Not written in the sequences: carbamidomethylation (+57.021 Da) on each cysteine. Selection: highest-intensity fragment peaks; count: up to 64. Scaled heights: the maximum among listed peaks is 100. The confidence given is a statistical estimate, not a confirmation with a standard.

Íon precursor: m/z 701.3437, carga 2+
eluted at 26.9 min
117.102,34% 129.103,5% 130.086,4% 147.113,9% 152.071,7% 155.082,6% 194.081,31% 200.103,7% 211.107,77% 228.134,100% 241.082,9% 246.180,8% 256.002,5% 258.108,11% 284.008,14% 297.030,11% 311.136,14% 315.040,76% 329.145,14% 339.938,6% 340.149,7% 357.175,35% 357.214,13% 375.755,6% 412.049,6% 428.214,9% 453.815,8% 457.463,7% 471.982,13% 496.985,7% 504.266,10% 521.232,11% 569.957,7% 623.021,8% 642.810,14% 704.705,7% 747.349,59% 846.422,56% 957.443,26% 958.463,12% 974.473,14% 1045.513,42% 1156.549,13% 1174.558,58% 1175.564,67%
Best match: VQEAQVNEEEVK (prob. 99%)
Formula: C58H96N16O24; Precursor mass error: -3.9 ppm; Bonds covered: 8 of 11; Organism: Homo sapiens
Ions assigned:
y1 147.113
y2 246.180
y4 504.266
y6 747.349
y7 846.422
y8 974.473
y9 1045.513
y10 1174.558
b2 228.134
b3 357.175
b4 428.214
y1-H2O 129.103
y1-NH3 130.086
y3-H2O 357.214
y8-NH3 957.443
y10-H2O 1156.549
y11-H2O^2 642.810
b2-NH3 211.107
b3-NH3 340.149
int AQ 200.103
int QE 258.108
int QEA-H2O 311.136
int QEA 329.145
y10 13C 1175.564

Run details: organism=Homo sapiens. Fragmentation mode: HCD.